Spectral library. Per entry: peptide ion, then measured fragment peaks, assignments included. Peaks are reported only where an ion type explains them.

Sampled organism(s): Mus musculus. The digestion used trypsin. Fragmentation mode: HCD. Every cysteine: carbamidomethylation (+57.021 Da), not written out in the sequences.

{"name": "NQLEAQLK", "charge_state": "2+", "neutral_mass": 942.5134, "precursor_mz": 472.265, "ions": {"101.071": [46, "imm(Q)"], "102.056": [6, "imm(E)"], "129.103": [32, "y1-H2O"], "147.113": [21, "y1"], "215.114": [7, "a2"], "226.083": [20, "b2-NH3"], "243.109": [61, "b2"], "314.171": [9, "int. LEA"], "339.166": [8, "b3-NH3"], "388.256": [28, "y3"], "406.238": [22, "y7-H2O++"], "459.293": [62, "y4"], "570.325": [22, "y5-H2O"], "588.336": [82, "y5"], "701.420": [100, "y6"], "812.456": [24, "y7-NH3"]}}
Estimated confidence: 0.99

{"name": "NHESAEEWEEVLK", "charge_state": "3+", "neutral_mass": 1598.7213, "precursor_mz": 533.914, "ions": {"102.055": [78, "imm(E)"], "110.072": [13, "imm(H)"], "129.102": [32, "y1-H2O"], "130.086": [28, "y1-NH3"], "147.113": [48, "y1"], "159.092": [100, "imm(W)"], "235.083": [22, "b2-NH3"], "241.082": [8, "int. EE-H2O"], "242.186": [6, "y2-H2O"], "252.109": [56, "b2"], "259.092": [25, "int. EE"], "260.196": [26, "y2"], "298.119": [7, "int. EW-H2O"], "316.128": [8, "int. EW"], "358.161": [16, "int. EEV"], "359.265": [16, "y3"], "364.124": [6, "b3-NH3"], "381.151": [38, "b3"], "393.705": [8, "y6-NH3++"], "427.160": [7, "int. EEW-H2O"], "445.172": [15, "int. EEW"], "450.173": [8, "b4-H2O"], "451.155": [5, "b4-NH3"], "468.184": [28, "b4"], "488.307": [25, "y4"], "521.210": [39, "b5-H2O"], "539.221": [39, "b5"], "599.340": [16, "y5-H2O"], "617.350": [58, "y5"], "651.236": [5, "b6-NH3"], "668.262": [41, "b6"], "797.305": [22, "b7"], "803.428": [34, "y6"], "914.466": [6, "y7-H2O"], "932.469": [9, "y7"]}}
Estimated confidence: 0.99

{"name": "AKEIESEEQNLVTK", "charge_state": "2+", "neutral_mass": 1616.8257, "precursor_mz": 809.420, "ions": {"129.103": [100, "y1-H2O"], "130.087": [4, "y1-NH3"], "147.113": [10, "y1"], "183.113": [3, "b2-NH3"], "200.140": [38, "b2"], "215.140": [4, "int. EI-CO"], "230.151": [7, "y2-H2O"], "243.134": [4, "int. EI"], "248.161": [30, "y2"], "311.171": [15, "b3-H2O"], "329.182": [40, "b3"], "347.229": [9, "y3"], "414.272": [4, "a4"], "442.266": [13, "b4"], "460.313": [9, "y4"], "571.308": [9, "b5"], "574.357": [9, "y5"], "702.415": [4, "y6"], "773.900": [3, "y13++"], "831.457": [8, "y7"], "960.503": [11, "y8"], "1044.481": [3, "b9"], "1047.532": [34, "y9"], "1158.536": [11, "b10"], "1176.575": [36, "y10"], "1271.618": [9, "b11"], "1289.661": [20, "y11"], "1401.682": [3, "y12-NH3"], "1418.703": [22, "y12"]}}
Estimated confidence: 0.99

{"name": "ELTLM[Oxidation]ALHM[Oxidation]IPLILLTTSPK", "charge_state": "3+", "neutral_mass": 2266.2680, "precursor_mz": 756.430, "ions": {"102.056": [7, "a1"], "110.072": [8, "imm(H)"], "129.103": [8, "y1-H2O"], "183.149": [29, "int. IP-CO"], "199.181": [6, "int. LI-CO"], "211.144": [32, "int. IP"], "215.139": [92, "a2"], "225.124": [8, "b2-H2O"], "226.155": [7, "y2-H2O"], "227.175": [7, "int. LI"], "243.134": [28, "b2"], "244.166": [42, "y2"], "285.102": [9, "int. HM[Oxidation]"], "324.229": [15, "int. IPL"], "326.171": [25, "b3-H2O"], "331.198": [20, "y3"], "332.164": [4, "int. LM[Oxidation]A"], "340.260": [4, "int. LIL"], "344.182": [11, "b3"], "398.186": [9, "int. LHM[Oxidation]"], "432.246": [12, "y4"], "433.210": [9, "int. TLM[Oxidation]A"], "437.313": [8, "int. IPLI"], "439.255": [15, "b4-H2O"], "454.240": [6, "b8-H2O++"], "469.223": [15, "int. M[Oxidation]ALH"], "527.755": [13, "b9-H2O++"], "533.294": [31, "y5"], "536.764": [7, "b9++"], "550.398": [6, "int. PLILL"], "586.292": [16, "b5-H2O"], "646.377": [40, "y6"], "657.329": [7, "b6-H2O"], "675.341": [14, "b6"], "740.437": [7, "y13++"], "759.461": [54, "y7"], "788.428": [8, "b7"], "872.545": [47, "y8"], "874.015": [10, "y16-CH4SO++"], "906.014": [4, "y16++"], "906.515": [7, "y16++ 13C"], "907.473": [9, "b8-H2O"], "981.085": [11, "y18-CH4SO++"], "985.628": [18, "y9"], "1008.520": [8, "b9-CH4SO"], "1013.074": [8, "y18++"], "1054.505": [13, "b9-H2O"], "1072.518": [10, "b9"], "1082.682": [100, "y10"], "1167.583": [17, "b10-H2O"], "1185.608": [15, "b10"], "1195.764": [12, "y11"], "1278.808": [10, "y12-CH4SO"], "1342.804": [6, "y12"]}}
Estimated confidence: 0.99